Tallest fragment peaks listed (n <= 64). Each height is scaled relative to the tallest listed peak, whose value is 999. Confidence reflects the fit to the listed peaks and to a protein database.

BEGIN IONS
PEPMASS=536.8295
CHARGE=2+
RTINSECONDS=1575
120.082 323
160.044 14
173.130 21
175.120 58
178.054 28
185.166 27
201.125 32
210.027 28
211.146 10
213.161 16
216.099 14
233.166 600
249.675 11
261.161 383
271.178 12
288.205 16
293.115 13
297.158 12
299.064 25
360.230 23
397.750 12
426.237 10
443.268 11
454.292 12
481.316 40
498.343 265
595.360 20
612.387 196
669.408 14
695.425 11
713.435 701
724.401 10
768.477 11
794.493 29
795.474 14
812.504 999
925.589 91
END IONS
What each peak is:
  175.120 y1 +R
  288.205 y2 +I
  498.343 y4 +PI
  249.675 y4++
  612.387 y5 +N
  713.435 y6 +T
  812.504 y7 +V
  925.589 y8 +L
  261.161 b2 +FL
  360.230 b3 +V
  271.178 y2-NH3
  481.316 y4-NH3
  595.360 y5-NH3
  695.425 y6-H2O
  794.493 y7-H2O
  795.474 y7-NH3
  397.750 y7-H2O++
  454.292 y8-H2O++
  443.268 b4-H2O
  233.166 a2
  173.130 VT-CO internal
  185.166 LV-CO internal
  201.125 VT internal
  211.146 PI internal
  213.161 LV internal
  216.099 TN internal
  426.237 TNPI internal
  120.082 F immonium
Assignment: FLVTNPIIR [0.99]
Formula: C51H85N13O12 | Theoretical neutral mass: 1071.6441 Da | Residues the ladder does not order: P6-I7

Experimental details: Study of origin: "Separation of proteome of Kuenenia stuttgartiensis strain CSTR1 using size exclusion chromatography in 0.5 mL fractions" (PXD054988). The sample was taken from Candidatus Kuenenia stuttgartensis. The sample was digested using trypsin. The instrument was Orbitrap Fusion, and the fragmentation method was HCD.